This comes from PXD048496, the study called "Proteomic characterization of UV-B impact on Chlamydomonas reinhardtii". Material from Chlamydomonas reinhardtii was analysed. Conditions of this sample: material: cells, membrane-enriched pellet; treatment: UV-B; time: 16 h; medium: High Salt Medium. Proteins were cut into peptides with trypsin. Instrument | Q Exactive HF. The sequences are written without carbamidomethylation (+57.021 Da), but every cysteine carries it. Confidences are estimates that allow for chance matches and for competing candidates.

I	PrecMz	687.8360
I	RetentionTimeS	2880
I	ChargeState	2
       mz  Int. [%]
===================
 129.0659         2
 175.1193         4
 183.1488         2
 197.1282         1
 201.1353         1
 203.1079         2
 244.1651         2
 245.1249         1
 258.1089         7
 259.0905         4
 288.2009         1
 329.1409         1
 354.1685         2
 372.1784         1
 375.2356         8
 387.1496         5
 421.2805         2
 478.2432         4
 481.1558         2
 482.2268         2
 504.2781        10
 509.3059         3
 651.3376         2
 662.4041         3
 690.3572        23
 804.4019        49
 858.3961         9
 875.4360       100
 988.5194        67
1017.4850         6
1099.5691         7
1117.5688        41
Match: GAEELANWESLR
Confidence: 0.99
Close rivals: nothing close
Share of listed intensity explained: 87%
Bonds covered: 10 of 11
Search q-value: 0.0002
Source protein: 38 kDa RNA-binding protein (RB38, Q6EMK7)
Residues: 226-237
Taxon: Chlamydomonas reinhardtii
Precursor neutral mass: 1373.657 Da
Residues whose order the peaks leave open: G1-A2
Interpreted peaks:
mz,ion
129.0659,b2
175.1193,y1
258.1089,b3
259.0905,EE internal
288.2009,y2
354.1685,EEL-18 internal
372.1784,EEL internal
375.2356,y3
387.1496,b4
482.2268,b5-18
504.2781,y4
690.3572,y5
804.4019,y6
875.4360,y7
988.5194,y8
1117.5688,y9